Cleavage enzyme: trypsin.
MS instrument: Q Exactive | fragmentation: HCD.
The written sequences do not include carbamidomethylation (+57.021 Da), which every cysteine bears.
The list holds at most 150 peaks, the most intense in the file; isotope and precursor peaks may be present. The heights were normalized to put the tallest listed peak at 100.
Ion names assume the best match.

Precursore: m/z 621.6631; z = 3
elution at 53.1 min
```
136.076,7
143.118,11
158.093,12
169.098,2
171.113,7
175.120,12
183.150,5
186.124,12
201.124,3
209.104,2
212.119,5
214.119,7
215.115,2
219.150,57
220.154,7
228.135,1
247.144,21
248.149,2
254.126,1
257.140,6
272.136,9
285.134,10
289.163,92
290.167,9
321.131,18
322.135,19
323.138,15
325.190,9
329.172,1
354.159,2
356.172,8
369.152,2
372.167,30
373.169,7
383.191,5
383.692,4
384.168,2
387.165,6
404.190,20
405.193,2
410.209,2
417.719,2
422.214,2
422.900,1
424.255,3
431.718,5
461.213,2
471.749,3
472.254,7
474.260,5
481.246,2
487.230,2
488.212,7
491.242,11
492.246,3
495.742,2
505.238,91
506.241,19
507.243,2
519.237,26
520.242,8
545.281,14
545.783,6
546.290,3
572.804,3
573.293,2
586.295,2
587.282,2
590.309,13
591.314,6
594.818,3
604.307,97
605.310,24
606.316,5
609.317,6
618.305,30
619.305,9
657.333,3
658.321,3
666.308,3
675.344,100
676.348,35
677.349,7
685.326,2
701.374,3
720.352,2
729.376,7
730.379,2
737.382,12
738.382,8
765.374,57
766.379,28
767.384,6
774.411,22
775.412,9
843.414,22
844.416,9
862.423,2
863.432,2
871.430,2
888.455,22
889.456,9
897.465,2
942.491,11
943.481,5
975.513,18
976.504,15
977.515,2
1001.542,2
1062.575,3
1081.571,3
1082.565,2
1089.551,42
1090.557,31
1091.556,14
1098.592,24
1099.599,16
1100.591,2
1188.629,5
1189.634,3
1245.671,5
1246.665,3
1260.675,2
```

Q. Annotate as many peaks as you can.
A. 175.120 = y1; 289.163 = y3; 404.190 = y4; 505.238 = y5; 604.307 = y6; 675.344 = y7; 774.411 = y8; 888.455 = y9; 1001.542 = y10; 1098.592 = y11; 1245.671 = y12; 247.144 = b2; 410.209 = b3; 481.246 = b4; 618.305 = b5; 765.374 = b6; 383.191 = b6 2+; 862.423 = b7; 431.718 = b7 2+; 975.513 = b8; 1089.551 = b9; 545.281 = b9 2+; 1188.629 = b10; 594.818 = b10 2+; 158.093 = y1-NH3; 215.115 = y2-NH3; 272.136 = y3-NH3; 387.165 = y4-NH3; 487.230 = y5-H2O; 488.212 = y5-NH3; 586.295 = y6-H2O; 587.282 = y6-NH3; 657.333 = y7-H2O; 658.321 = y7-NH3; 329.172 = y7-H2O 2+; 871.430 = y9-NH3; 1081.571 = y11-NH3; 219.150 = a2; 590.309 = a5; 737.382 = a6; 143.118 = internal-VA-CO; 171.113 = internal-VA; 186.124 = internal-NV-CO; 201.124 = internal-VT; 209.104 = internal-AH; 214.119 = internal-NV; 228.135 = internal-IN; 257.140 = internal-HF-CO; 285.134 = internal-HF; 325.190 = internal-PIN; 356.172 = internal-AHF; 372.167 = internal-YAH; 424.255 = internal-PINV; 472.254 = internal-FPIN; 519.237 = internal-YAHF; 136.076 = imm Y; 220.154 = a2 isotope; 248.149 = b2 isotope; 290.167 = y3 isotope; 373.169 = internal-YAH isotope; 383.692 = b6 2+ isotope; 405.193 = y4 isotope; 506.241 = y5 isotope; 507.243 = y5 2nd isotope; 520.242 = internal-YAHF isotope; 545.783 = b9 2+ isotope; 591.314 = a5 isotope; 605.310 = y6 isotope; 606.316 = y6 2nd isotope; 619.305 = b5 isotope; 676.348 = y7 isotope; 677.349 = y7 2nd isotope; 738.382 = a6 isotope; 766.379 = b6 isotope; 767.384 = b6 2nd isotope; 775.412 = y8 isotope; 863.432 = b7 isotope; 889.456 = y9 isotope; 1082.565 = y11-NH3 isotope; 1090.557 = b9 isotope; 1091.556 = b9 2nd isotope; 1099.599 = y11 isotope; 1189.634 = b10 isotope; 1246.665 = y12 isotope

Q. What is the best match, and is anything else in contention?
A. {"FVYAHFPINVAVTDGGR": 0.99}

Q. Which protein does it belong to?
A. Large ribosomal subunit protein uL6 (rpl9, Q54XI5), residues 92 to 108.